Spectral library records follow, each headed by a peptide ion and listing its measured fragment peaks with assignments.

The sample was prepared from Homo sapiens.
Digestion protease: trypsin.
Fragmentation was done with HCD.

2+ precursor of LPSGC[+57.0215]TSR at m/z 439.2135
110.071,6
116.070,1
129.066,1
129.103,8
130.087,5
136.076,2
143.118,2
147.113,6
157.098,8 [PS-28 internal]
158.093,2 [y1-17]
159.150,2
172.108,1
175.119,7 [y1]
183.150,7 [a2]
185.092,7 [PS internal]
200.140,2
204.135,1
211.144,4 [b2]
224.103,1 [PSG-18 internal]
242.114,1 [PSG internal]
245.124,1 [y2-17]
248.161,1
260.197,1
262.152,2 [y2]
274.188,1
289.130,1
302.135,1
315.109,3
315.130,1
323.119,1
346.172,2 [y3-17]
363.199,4 [y3]
373.667,2 [y7-18(2+)]
382.672,55 [y7(2+)]
474.267,1
503.258,1
523.230,4 [y4]
545.200,2
580.252,33 [y5]
603.310,2
616.238,2
649.273,6 [y6-18]
650.253,1 [y6-17]
667.284,100 [y6]
677.268,5
746.326,2 [y7-18]
747.311,2 [y7-17]
764.336,35 [y7]
Assignment confidence: 0.99

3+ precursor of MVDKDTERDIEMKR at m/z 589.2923
129.103,10
158.101,15
175.120,18 [y1]
202.083,1
203.122,52 [a2]
226.120,5
231.117,12 [b2]
244.130,4 [DK internal]
315.165,2
346.144,4 [b3]
359.156,1 [DKD internal]
370.996,1
389.010,1
434.255,4 [y3]
454.974,1
474.253,6
474.581,4
506.915,1
512.589,9 [y12(3+)]
545.612,11 [y13(3+)]
545.745,2 [b9(2+)]
549.274,2
563.297,3 [y4]
567.283,1
573.289,2
577.615,1
583.289,5 [prec-18(3+)]
583.621,9 [prec-17(3+)]
638.303,1 [y10-17(2+)]
646.819,20 [y10(2+)]
666.804,1 [b11(2+)]
676.383,6 [y5]
702.352,3 [y11-17(2+)]
710.866,34 [y11(2+)]
759.369,3 [y12-18(2+)]
759.866,9 [y12-17(2+)]
768.379,100 [y12(2+)]
791.406,4 [y6]
796.375,2 [b13(2+)]
796.872,2 [b13(2+)+i]
809.399,2 [y13-17(2+)]
817.913,29 [y13(2+)]
819.405,2
822.895,2
959.441,1
1361.654,4
Assignment confidence: 0.99

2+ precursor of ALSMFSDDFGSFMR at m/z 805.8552
120.081,81 [Imm-F]
133.669,8
136.076,49
143.082,20
144.952,8
157.133,49 [a2]
159.092,11
175.119,18 [y1]
185.128,37 [b2]
201.122,16 [LS internal]
207.113,17 [FS-28 internal]
225.225,10
235.106,12 [FS internal]
254.150,41 [b3-18]
272.161,42 [b3]
311.139,14
360.099,11
462.197,14
463.263,11
597.283,42 [y5]
744.351,79 [y6]
859.379,47 [y7]
974.413,18 [y8]
1061.435,100 [y9]
1208.510,98 [y10]
1339.522,18
1426.559,21
Assignment confidence: 0.99